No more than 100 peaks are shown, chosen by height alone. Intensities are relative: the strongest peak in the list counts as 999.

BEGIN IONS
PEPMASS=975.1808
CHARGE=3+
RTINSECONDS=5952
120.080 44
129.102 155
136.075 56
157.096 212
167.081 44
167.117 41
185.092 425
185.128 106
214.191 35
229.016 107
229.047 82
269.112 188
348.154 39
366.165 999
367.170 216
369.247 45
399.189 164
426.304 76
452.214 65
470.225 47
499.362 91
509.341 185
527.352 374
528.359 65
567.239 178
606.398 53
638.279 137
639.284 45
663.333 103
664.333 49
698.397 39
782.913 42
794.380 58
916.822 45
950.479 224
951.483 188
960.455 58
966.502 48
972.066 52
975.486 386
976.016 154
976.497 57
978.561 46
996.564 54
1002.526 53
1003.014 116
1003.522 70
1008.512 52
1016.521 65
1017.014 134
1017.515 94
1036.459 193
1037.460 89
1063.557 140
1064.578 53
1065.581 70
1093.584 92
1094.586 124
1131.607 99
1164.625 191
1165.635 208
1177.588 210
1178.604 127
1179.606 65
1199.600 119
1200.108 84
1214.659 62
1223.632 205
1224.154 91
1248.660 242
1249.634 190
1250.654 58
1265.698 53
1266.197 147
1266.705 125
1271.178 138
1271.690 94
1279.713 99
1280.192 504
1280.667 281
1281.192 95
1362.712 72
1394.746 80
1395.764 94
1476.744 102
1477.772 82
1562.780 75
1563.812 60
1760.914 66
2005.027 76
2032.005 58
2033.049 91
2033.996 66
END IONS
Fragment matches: y2 269.112; y3 366.165; y6 663.333; y7 794.380; y8 950.479; y9 1063.557; y10 1177.588; y13 1476.744; b4 426.304; b5 527.352; b9 978.561; b10 1093.584; b11 1164.625; b15 1562.780; b20^2 1065.581; y3-H2O 348.154; b5-H2O 509.341; b6-H2O 606.398; b24-NH3^2 1271.178; b26-H2O^2 1362.712; a2 214.191; a5 499.362; internal PS-CO 157.096; internal PS-H2O 167.081; internal PS 185.092; internal LA 185.128; internal PSVD 399.189; internal PPQE 452.214; internal PPQED 567.239; internal PPQEDA 638.279; immonium Y 136.075; y3 iso1 367.170; b5 iso1 528.359; internal PPQEDA iso1 639.284; y6 iso1 664.333; y8 iso1 951.483; b10 iso1 1094.586; b11 iso1 1165.635; b24-NH3^2 iso1 1271.690
Top hit: KILATPPQEDAPSVDIANIRMPSLPSY 0.99
Chemical formula: C130H211N33O41S | Calculated mass: 2922.5161 Da | Intensity explained: 51% | Bonds covered: 14 of 26 | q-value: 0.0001 | Residues whose order the peaks leave open: K1-A4, P6-E9, P12-V14, I16-A17, P22-L24, S26-Y27

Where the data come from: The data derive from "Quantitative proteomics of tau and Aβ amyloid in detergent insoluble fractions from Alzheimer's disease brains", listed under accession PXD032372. Taxon: Homo sapiens. Recorded for this sample: material: frontal cortex; clinical group: Alzheimer's disease. Proteins were proteolysed with Lys-N. Instrument: Orbitrap Eclipse, HCD.